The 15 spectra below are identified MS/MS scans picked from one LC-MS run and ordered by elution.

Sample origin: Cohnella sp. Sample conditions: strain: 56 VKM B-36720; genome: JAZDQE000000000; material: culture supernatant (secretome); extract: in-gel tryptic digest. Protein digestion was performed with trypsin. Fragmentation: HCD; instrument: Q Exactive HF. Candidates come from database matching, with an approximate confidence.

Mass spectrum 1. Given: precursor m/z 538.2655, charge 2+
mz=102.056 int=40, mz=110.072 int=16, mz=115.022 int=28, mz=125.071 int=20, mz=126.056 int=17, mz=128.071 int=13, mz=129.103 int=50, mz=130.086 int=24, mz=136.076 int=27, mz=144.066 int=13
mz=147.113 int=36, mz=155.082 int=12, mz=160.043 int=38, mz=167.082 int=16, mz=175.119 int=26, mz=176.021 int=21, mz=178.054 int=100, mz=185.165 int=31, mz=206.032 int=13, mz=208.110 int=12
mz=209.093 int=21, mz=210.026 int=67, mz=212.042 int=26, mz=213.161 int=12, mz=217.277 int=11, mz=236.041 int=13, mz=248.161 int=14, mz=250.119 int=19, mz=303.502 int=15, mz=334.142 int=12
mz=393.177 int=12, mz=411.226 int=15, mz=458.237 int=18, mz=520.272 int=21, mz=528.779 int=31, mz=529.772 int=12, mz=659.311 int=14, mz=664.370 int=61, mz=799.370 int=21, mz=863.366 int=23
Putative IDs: {"LVGM(ox)SNPEGR": 0.90}
PTMs: oxidation on M4 | Intensity explained: 19% | Backbone bonds with an ion: 4 of 9 | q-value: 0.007
Labelled peaks: 102.056 -> immonium E, 185.165 -> a2, 175.119 -> y1, 863.366 -> y8, 799.370 -> y8-CH4SO, 458.237 -> y4, 659.311 -> y6, 213.161 -> b2

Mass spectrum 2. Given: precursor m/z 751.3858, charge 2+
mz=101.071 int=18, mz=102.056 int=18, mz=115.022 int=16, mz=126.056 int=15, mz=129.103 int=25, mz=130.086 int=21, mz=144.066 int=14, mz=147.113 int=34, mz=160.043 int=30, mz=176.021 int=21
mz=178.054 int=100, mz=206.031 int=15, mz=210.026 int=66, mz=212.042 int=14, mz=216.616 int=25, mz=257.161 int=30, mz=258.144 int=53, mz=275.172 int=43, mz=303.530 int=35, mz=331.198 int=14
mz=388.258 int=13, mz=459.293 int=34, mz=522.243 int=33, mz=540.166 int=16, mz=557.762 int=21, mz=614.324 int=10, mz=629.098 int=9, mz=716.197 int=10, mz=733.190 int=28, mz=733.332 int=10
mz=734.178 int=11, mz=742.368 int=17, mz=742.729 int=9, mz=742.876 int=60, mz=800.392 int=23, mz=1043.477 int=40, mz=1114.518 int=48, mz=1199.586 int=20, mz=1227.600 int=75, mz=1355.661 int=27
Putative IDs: {"RETLNGEQDAIQK": 0.99}
PTMs: none | Intensity explained: 58% | Backbone bonds with an ion: 6 of 12 | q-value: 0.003
Labelled peaks: 1227.600 -> b11, 742.876 -> p-NH3++, 258.144 -> y2-NH3, 1114.518 -> b10, 275.172 -> y2, 1043.477 -> b9, 147.113 -> y1, 459.293 -> y4, 522.243 -> b9++, 257.161 -> y2-H2O, 1355.661 -> b12, 129.103 -> y1-H2O, 800.392 -> b7, 130.086 -> y1-NH3, 557.762 -> b10++, 1199.586 -> y11-NH3, 102.056 -> immonium E, 101.071 -> immonium Q, 388.258 -> y3, 614.324 -> b5

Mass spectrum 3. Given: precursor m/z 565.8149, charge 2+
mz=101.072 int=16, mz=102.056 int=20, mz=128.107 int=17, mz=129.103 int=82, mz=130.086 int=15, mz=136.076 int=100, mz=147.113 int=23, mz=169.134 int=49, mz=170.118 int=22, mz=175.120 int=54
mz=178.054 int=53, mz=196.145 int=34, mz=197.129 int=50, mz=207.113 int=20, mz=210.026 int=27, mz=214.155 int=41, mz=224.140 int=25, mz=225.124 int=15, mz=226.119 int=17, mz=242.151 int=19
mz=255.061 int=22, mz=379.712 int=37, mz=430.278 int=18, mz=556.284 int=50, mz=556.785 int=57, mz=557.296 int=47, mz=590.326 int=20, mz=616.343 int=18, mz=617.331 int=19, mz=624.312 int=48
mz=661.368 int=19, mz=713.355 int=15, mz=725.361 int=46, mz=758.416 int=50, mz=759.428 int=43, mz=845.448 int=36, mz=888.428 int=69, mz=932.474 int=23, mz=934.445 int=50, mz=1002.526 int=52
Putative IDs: {"KNETLDAALR": 0.90}
PTMs: none | Intensity explained: 17% | Backbone bonds with an ion: 4 of 9 | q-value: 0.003
Labelled peaks: 175.120 -> y1, 1002.526 -> y9, 557.296 -> p-NH3++, 759.428 -> y7, 102.056 -> immonium E, 430.278 -> y4, 226.119 -> b2-NH3

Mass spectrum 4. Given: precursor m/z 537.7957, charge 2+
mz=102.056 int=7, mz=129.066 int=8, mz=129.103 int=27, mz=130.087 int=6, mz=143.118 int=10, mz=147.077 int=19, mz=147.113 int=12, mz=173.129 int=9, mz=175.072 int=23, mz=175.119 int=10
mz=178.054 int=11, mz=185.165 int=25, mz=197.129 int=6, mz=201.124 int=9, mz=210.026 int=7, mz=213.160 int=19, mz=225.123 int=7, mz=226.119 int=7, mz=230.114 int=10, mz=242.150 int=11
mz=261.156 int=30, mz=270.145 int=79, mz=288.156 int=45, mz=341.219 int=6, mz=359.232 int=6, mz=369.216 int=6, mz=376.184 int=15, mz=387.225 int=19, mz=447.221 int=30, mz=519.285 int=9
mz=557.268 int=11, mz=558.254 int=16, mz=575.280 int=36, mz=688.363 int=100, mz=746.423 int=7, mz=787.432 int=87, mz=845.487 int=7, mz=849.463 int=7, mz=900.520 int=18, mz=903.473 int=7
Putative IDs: {"SSIVLQADNK": 0.99}
PTMs: none | Intensity explained: 85% | Backbone bonds with an ion: 8 of 9 | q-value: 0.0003
Labelled peaks: 688.363 -> y6, 787.432 -> y7, 270.145 -> b3-H2O, 288.156 -> b3, 575.280 -> y5, 447.221 -> y4, 261.156 -> y2, 129.103 -> y1-H2O, 185.165 -> int. IV-CO, 175.072 -> b2, 147.077 -> a2, 213.160 -> int. IV, 387.225 -> b4, 900.520 -> y8, 558.254 -> y5-NH3, 376.184 -> y3, 147.113 -> y1, 242.150 -> int. LQ, 557.268 -> y5-H2O, 201.124 -> int. SI, 173.129 -> int. SI-CO, 359.232 -> a4, 130.087 -> y1-NH3, 369.216 -> b4-H2O, 341.219 -> int. VLQ

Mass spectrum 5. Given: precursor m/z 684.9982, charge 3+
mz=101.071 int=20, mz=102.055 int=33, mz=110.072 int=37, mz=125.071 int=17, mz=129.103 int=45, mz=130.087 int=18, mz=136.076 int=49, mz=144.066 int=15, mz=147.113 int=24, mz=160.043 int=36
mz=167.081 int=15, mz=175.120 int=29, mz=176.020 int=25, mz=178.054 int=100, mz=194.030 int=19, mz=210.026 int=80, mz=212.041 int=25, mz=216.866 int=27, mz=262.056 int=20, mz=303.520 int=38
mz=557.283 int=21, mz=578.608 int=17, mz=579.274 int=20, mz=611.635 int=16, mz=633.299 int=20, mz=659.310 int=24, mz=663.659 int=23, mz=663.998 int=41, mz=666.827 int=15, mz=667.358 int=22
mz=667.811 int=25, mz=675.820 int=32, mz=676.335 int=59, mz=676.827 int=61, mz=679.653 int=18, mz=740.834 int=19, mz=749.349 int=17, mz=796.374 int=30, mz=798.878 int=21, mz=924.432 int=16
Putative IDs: {"GVYHVQNAM(ox)IQHYYTGR": 0.90}
PTMs: oxidation on M9 | Intensity explained: 33% | Backbone bonds with an ion: 7 of 16 | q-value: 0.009
Labelled peaks: 136.076 -> immonium Y, 129.103 -> a2, 663.998 -> p-CH4SO+++ M+1, 110.072 -> immonium H, 796.374 -> y6, 175.120 -> y1, 659.310 -> y5, 663.659 -> p-CH4SO+++, 798.878 -> y13++, 101.071 -> immonium Q, 740.834 -> y12-NH3++, 578.608 -> y14+++, 749.349 -> y12++, 924.432 -> y7

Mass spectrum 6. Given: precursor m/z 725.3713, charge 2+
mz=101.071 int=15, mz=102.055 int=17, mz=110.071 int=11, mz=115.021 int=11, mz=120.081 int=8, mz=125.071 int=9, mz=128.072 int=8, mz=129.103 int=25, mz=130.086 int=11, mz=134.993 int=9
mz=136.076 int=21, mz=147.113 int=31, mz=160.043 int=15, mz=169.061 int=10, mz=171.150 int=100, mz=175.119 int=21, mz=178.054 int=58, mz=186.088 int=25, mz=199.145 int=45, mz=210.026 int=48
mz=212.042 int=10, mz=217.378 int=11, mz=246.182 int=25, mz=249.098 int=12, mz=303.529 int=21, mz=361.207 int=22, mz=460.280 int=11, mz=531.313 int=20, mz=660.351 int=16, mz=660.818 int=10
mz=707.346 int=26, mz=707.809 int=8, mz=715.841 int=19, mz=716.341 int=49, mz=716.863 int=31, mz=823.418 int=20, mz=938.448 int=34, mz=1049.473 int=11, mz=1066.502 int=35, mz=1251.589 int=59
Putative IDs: {"VVGQQDYEAVDVK": 0.99}
PTMs: none | Intensity explained: 60% | Backbone bonds with an ion: 10 of 12 | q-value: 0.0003
Labelled peaks: 171.150 -> a2, 1251.589 -> y11, 199.145 -> b2, 1066.502 -> y9, 938.448 -> y8, 147.113 -> y1, 716.863 -> p-NH3++, 129.103 -> y1-H2O, 246.182 -> y2, 186.088 -> int. GQ, 361.207 -> y3, 136.076 -> immonium Y, 531.313 -> y5, 823.418 -> y7, 102.055 -> immonium E, 660.351 -> y6, 101.071 -> immonium Q, 1049.473 -> y9-NH3, 460.280 -> y4, 130.086 -> y1-NH3

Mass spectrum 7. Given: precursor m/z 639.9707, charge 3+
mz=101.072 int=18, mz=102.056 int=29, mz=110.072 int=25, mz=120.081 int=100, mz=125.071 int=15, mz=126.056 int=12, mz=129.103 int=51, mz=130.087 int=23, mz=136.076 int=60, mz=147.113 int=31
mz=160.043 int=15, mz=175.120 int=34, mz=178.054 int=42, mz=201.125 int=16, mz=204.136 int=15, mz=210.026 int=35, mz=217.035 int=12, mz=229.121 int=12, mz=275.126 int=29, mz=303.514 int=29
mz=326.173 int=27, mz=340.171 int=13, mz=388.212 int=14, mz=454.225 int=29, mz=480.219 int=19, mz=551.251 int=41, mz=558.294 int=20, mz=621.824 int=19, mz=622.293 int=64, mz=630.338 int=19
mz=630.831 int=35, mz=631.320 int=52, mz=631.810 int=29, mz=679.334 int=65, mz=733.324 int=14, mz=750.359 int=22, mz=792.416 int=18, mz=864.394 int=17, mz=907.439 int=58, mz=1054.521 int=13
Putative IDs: {"HHIAGYLDFNQAAM(ox)EGK": 0.99}
PTMs: oxidation on M14 | Intensity explained: 69% | Backbone bonds with an ion: 12 of 16 | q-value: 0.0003
Labelled peaks: 120.081 -> immonium F, 679.334 -> b6, 622.293 -> y6, 136.076 -> immonium Y, 907.439 -> b8, 129.103 -> y1-H2O, 551.251 -> y5, 147.113 -> y1, 454.225 -> b8++, 102.056 -> immonium E, 275.126 -> b2, 110.072 -> immonium H, 130.087 -> y1-NH3, 750.359 -> y7, 558.294 -> y6-CH4SO, 480.219 -> y4, 101.072 -> immonium Q, 792.416 -> b7, 864.394 -> y8, 201.125 -> int. LD-CO, 204.136 -> y2, 733.324 -> y7-NH3, 388.212 -> b3, 1054.521 -> b9, 340.171 -> b6++, 229.121 -> int. LD

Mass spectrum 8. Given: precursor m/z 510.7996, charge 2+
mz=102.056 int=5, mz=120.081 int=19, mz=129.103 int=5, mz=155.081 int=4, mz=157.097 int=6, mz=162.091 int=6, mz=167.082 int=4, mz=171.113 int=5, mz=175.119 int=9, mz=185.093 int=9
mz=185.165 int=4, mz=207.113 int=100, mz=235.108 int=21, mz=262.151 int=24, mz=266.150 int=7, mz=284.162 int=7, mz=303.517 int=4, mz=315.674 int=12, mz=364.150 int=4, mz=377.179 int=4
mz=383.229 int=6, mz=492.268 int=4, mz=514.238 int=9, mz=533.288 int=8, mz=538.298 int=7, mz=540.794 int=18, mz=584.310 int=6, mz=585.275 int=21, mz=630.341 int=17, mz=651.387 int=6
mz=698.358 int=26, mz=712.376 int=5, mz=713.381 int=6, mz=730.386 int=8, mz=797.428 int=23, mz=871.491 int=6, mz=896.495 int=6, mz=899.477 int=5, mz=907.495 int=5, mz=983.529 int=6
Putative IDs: {"LGAQLYTVR": 0.90}
PTMs: none | Intensity explained: 7% | Backbone bonds with an ion: 5 of 8 | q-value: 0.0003
Labelled peaks: 175.119 -> y1, 538.298 -> y4, 651.387 -> y5, 171.113 -> b2, 907.495 -> y8

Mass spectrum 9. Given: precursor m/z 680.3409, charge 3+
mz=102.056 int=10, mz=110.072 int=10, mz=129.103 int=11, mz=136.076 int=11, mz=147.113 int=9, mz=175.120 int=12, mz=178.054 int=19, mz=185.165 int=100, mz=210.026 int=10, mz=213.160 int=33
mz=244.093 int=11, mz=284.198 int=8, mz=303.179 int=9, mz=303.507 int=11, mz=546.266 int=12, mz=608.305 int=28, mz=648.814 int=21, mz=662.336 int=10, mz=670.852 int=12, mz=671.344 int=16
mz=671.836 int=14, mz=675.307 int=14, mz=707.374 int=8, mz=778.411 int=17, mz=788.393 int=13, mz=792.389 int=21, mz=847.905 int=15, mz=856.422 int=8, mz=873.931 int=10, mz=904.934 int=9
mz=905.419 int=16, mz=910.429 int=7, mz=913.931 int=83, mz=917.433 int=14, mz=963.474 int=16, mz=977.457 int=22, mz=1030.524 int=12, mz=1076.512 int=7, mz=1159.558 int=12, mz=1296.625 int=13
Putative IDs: {"LVDQTSVHELEIENEGAR": 0.99}
PTMs: none | Intensity explained: 67% | Backbone bonds with an ion: 13 of 17 | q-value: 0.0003
Labelled peaks: 185.165 -> a2, 913.931 -> y16++, 213.160 -> b2, 648.814 -> y11++, 792.389 -> y14++, 905.419 -> y16-NH3++, 963.474 -> y17++, 847.905 -> y15-NH3++, 917.433 -> y8, 675.307 -> y6, 1296.625 -> y11, 788.393 -> y7, 1159.558 -> y10, 1030.524 -> y9, 546.266 -> y5, 175.120 -> y1, 244.093 -> int. DQ, 110.072 -> immonium H, 102.056 -> immonium E, 904.934 -> y16-H2O++, 303.179 -> y3, 856.422 -> y15++

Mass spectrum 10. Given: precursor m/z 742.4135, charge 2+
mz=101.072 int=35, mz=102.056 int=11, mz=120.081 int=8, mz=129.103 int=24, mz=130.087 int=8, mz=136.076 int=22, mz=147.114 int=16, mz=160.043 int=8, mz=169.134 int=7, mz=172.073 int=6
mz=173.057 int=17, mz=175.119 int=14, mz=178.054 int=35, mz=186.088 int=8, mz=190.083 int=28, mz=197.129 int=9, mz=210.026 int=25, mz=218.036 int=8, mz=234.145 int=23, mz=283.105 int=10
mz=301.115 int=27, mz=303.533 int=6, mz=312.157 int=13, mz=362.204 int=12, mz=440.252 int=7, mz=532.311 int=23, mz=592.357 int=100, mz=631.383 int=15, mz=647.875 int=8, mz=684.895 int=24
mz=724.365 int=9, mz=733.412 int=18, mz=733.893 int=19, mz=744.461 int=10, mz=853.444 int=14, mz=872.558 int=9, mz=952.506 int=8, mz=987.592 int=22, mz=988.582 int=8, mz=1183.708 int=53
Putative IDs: {"DGQPVDKLVGLQSK": 0.99}
PTMs: none | Intensity explained: 74% | Backbone bonds with an ion: 11 of 13 | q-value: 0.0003
Labelled peaks: 592.357 -> y11++, 1183.708 -> y11, 101.072 -> immonium Q, 301.115 -> b3, 129.103 -> y1-H2O, 684.895 -> y13++, 532.311 -> y5, 234.145 -> y2, 987.592 -> y9, 733.893 -> p-NH3++, 733.412 -> p-H2O++, 173.057 -> b2, 147.114 -> y1, 631.383 -> y6, 853.444 -> b8, 312.157 -> int. PVD, 362.204 -> y3, 744.461 -> y7, 283.105 -> b3-H2O, 872.558 -> y8, 197.129 -> int. PV, 647.875 -> y12-NH3++, 952.506 -> b9, 186.088 -> int. GQ, 130.087 -> y1-NH3, 169.134 -> int. PV-CO, 440.252 -> int. PVDK

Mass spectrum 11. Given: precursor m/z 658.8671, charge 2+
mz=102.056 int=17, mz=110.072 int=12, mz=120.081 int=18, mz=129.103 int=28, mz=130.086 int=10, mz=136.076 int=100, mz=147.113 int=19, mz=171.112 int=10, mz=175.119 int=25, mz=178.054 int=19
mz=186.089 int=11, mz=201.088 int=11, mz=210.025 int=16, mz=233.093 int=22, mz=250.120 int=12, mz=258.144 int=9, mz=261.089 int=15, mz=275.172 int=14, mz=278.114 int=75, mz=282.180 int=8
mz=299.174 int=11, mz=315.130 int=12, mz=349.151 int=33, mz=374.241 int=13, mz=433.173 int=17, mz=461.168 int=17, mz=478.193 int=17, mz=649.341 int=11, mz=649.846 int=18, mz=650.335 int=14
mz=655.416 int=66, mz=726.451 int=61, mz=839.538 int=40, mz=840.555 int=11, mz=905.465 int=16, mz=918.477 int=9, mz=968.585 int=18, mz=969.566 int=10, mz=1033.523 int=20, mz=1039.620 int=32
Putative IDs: {"YNAEIAPALVQK": 0.99}
PTMs: none | Intensity explained: 71% | Backbone bonds with an ion: 8 of 11 | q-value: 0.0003
Labelled peaks: 136.076 -> immonium Y, 278.114 -> b2, 655.416 -> y6, 726.451 -> y7, 839.538 -> y8, 349.151 -> b3, 1039.620 -> y10, 129.103 -> y1-H2O, 147.113 -> y1, 968.585 -> y9, 461.168 -> b4-NH3, 478.193 -> b4, 102.056 -> immonium E, 261.089 -> b2-NH3, 275.172 -> y2, 374.241 -> y3, 315.130 -> int. NAE, 250.120 -> a2, 201.088 -> int. AE, 186.089 -> int. NA, 130.086 -> y1-NH3, 258.144 -> y2-NH3, 282.180 -> int. IAP

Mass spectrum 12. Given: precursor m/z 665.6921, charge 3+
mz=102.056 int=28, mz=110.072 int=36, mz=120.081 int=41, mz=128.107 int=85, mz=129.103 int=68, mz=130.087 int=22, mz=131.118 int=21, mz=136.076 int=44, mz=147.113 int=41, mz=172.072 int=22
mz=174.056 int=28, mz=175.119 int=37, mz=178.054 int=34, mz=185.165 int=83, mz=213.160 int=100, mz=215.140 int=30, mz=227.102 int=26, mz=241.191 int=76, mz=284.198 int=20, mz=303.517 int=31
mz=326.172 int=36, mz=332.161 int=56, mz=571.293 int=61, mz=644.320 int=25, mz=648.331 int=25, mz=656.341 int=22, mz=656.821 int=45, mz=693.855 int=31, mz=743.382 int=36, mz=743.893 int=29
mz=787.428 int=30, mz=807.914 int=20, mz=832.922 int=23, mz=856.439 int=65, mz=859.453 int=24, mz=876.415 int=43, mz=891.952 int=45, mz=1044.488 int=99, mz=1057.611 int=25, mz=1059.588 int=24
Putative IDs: {"VLAPEVVGEEHYAVAQGVK": 0.90}
PTMs: none | Intensity explained: 46% | Backbone bonds with an ion: 7 of 18 | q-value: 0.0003
Labelled peaks: 213.160 -> b2, 185.165 -> a2, 129.103 -> y1-H2O, 856.439 -> y16++, 571.293 -> y16+++, 891.952 -> y17++, 136.076 -> immonium Y, 147.113 -> y1, 110.072 -> immonium H, 743.382 -> y14++, 326.172 -> int. PEV, 693.855 -> y13++, 102.056 -> immonium E, 644.320 -> y12++, 130.087 -> y1-NH3, 807.914 -> y15++, 284.198 -> b3

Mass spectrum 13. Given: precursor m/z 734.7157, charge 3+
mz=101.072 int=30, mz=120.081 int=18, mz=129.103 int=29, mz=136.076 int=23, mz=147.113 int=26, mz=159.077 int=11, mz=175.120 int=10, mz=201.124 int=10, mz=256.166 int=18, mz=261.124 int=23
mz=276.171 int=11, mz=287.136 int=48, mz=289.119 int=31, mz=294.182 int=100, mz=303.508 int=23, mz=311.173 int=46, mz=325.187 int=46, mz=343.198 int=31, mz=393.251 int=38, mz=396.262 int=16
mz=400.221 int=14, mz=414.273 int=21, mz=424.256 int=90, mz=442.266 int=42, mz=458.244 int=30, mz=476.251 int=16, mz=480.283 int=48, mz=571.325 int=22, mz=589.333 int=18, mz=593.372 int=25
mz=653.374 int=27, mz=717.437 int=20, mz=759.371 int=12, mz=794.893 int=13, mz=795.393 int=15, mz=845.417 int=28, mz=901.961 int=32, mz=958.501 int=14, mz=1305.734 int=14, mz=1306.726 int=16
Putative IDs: {"TGQILTAALQSFTHGTNDAQK": 0.90}
PTMs: none | Intensity explained: 26% | Backbone bonds with an ion: 7 of 20 | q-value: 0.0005
Labelled peaks: 287.136 -> b3, 901.961 -> y17++, 101.072 -> immonium Q, 129.103 -> y1-H2O, 845.417 -> y16++, 147.113 -> y1, 120.081 -> immonium F, 795.393 -> y15++ M+1, 958.501 -> y18++, 400.221 -> b4, 794.893 -> y15++, 759.371 -> y14++, 159.077 -> b2

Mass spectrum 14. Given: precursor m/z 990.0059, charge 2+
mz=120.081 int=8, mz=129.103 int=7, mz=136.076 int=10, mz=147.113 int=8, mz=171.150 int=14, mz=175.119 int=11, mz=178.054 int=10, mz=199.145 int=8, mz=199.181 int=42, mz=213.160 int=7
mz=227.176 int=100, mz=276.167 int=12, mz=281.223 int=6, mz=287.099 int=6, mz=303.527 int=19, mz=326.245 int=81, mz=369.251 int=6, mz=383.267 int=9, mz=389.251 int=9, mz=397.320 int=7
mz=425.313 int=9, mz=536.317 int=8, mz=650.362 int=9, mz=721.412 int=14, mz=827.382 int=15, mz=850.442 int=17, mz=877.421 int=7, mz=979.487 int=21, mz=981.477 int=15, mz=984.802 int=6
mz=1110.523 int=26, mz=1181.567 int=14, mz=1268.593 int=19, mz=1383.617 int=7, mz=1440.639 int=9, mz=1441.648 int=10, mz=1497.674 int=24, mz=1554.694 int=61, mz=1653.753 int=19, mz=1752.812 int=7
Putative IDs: {"IIVVGGGDSAMEEANFLTR": 0.99}
PTMs: none | Intensity explained: 86% | Backbone bonds with an ion: 16 of 18 | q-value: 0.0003
Labelled peaks: 227.176 -> b2, 326.245 -> b3, 1554.694 -> y15, 199.181 -> a2, 1110.523 -> y9, 1497.674 -> y14, 979.487 -> y8, 1268.593 -> y11, 1653.753 -> y16, 850.442 -> y7, 981.477 -> p-NH3++, 827.382 -> y16++, 1181.567 -> y10, 171.150 -> int. VV-CO, 276.167 -> y2, 175.119 -> y1, 1441.648 -> y13 M+1, 389.251 -> y3, 425.313 -> b4, 1440.639 -> y13, 650.362 -> y5, 120.081 -> immonium F, 536.317 -> y4, 199.145 -> int. VV, 397.320 -> a4, 1383.617 -> y12, 1752.812 -> y17, 213.160 -> int. IV, 369.251 -> int. IVVG, 287.099 -> int. GGGD

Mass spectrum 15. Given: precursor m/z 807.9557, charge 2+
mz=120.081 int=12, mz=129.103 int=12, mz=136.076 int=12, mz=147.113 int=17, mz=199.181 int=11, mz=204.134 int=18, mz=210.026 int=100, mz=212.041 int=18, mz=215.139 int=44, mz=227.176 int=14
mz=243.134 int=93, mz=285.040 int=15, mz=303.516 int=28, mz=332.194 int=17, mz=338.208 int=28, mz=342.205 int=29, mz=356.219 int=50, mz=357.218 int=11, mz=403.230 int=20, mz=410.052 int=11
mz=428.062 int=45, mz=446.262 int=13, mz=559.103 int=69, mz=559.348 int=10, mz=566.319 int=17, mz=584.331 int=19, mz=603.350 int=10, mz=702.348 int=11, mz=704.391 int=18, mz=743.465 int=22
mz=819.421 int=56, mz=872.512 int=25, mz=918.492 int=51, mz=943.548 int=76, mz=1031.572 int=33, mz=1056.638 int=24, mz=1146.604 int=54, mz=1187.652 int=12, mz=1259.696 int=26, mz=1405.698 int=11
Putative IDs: {"ELLLDLVDTSLAQGK": 0.99}
PTMs: none | Intensity explained: 55% | Backbone bonds with an ion: 12 of 14 | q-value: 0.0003
Labelled peaks: 243.134 -> b2, 819.421 -> y8, 1146.604 -> y11, 918.492 -> y9, 356.219 -> b3, 215.139 -> a2, 1031.572 -> y10, 342.205 -> int. LLD, 338.208 -> b3-H2O, 1259.696 -> y12, 403.230 -> y4, 584.331 -> b5, 204.134 -> y2, 704.391 -> y7, 566.319 -> b5-H2O, 147.113 -> y1, 332.194 -> y3, 227.176 -> int. LL, 129.103 -> y1-H2O, 199.181 -> int. LL-CO, 603.350 -> y6